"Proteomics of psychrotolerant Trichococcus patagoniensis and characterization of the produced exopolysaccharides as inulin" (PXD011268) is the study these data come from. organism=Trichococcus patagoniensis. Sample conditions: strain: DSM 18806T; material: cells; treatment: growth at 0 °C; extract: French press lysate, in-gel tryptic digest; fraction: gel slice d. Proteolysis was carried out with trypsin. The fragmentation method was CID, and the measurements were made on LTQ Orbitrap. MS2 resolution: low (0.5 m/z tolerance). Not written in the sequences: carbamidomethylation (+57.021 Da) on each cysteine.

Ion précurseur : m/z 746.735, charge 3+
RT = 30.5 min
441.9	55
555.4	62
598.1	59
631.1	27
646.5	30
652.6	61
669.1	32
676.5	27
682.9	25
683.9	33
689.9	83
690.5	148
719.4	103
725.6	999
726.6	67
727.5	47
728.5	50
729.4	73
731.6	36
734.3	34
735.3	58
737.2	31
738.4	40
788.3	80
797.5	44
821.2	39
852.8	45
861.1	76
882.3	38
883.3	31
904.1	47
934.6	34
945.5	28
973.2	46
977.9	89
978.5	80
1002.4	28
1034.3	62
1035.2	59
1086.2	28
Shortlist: {"AVISM[Oxidation]KQLLEAGVHFGHQTR": 0.90}
Elemental formula: C98H160N30O28S
Intensity explained: 20%
Bonds covered: 8 of 19
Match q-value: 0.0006
From protein: Small ribosomal subunit protein uS2 (rpsB, A0A2T5IKB4)
Residues: 2-21
Taxon: Trichococcus patagoniensis
Order taken from the database: A1-V2, K6-L8, L9-E10, A11-V13, H14-F15, G16-R20
What each peak is: 555.4 y10^2; 676.5 y12^2; 690.5 y18^3; 788.3 y14-H2O^2 or y14-NH3^2; 821.2 b15^2; 861.1 y15^2; 882.3 y7; 934.6 y16^2; 977.9 y17^2